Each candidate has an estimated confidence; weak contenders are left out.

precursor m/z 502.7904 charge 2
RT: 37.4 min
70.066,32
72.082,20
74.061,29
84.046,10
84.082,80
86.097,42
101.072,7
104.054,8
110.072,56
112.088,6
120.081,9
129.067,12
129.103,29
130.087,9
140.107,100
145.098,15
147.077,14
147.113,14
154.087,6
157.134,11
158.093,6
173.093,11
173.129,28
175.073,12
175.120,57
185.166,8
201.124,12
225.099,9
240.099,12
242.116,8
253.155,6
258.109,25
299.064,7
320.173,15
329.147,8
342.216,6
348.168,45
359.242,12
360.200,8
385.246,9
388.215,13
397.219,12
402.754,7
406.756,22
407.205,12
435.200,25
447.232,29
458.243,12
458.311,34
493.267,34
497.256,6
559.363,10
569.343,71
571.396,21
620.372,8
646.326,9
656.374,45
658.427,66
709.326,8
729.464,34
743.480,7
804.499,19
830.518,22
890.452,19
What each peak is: 72.08 immonium V | 74.06 immonium T | 86.10 immonium L/I | 112.09 immonium R-17 | 147.08 a2 | 158.09 y1-17 | 175.07 b2 | 175.12 y1 | 258.11 b3-18 | 329.15 b4-18 | 342.22 y2-17 | 359.24 y2 | 406.76 y7-18^2+ | 458.31 y3 | 571.40 y4 | 658.43 y5 | 729.46 y6 | 830.52 y7
Putative peptide: SSTASLVK[+56.0262]R [90%]
Modifications: propionylation on K8 | Explained intensity: 32% | Protein: WD repeat-containing protein 46 (WDR46, O15213) | Neutral mass: 1003.566 Da | Order not shown by the fragments: none

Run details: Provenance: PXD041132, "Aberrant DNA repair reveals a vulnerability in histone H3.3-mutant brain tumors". The sample originates from Homo sapiens. Sample details: strain: U2OS; material: cells (histone gel bands from total extract). The enzyme used for digestion was trypsin. MS/MS on Q Exactive HF, fragmentation by HCD.